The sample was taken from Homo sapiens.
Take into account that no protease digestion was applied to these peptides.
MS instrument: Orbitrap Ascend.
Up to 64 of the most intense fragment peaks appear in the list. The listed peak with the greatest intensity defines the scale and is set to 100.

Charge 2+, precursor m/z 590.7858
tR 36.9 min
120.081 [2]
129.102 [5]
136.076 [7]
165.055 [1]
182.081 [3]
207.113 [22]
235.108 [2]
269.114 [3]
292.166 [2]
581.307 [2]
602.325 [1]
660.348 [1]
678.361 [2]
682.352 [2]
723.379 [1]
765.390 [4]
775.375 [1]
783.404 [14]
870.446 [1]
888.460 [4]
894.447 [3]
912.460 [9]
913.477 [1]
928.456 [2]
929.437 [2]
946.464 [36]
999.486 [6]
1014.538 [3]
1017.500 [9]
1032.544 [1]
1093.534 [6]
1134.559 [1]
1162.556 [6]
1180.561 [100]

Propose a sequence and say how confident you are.
1. SFYTRKESY (confidence 0.99)

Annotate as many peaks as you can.
120.081 immonium F
136.076 immonium Y
182.081 y1
207.113 a2
235.108 b2
269.114 y2
682.352 y5
894.447 b7-H2O
912.460 b7
928.456 y7-H2O
929.437 y7-NH3
946.464 y7
999.486 b8
1093.534 y8
1180.561 prec
Likely co-fragmented peptide: YKLDKQHTF, charge 2, m/z 590.31; its peaks: b2 292.166, y5 660.348, y6 775.375, y7 888.460, b8 1014.538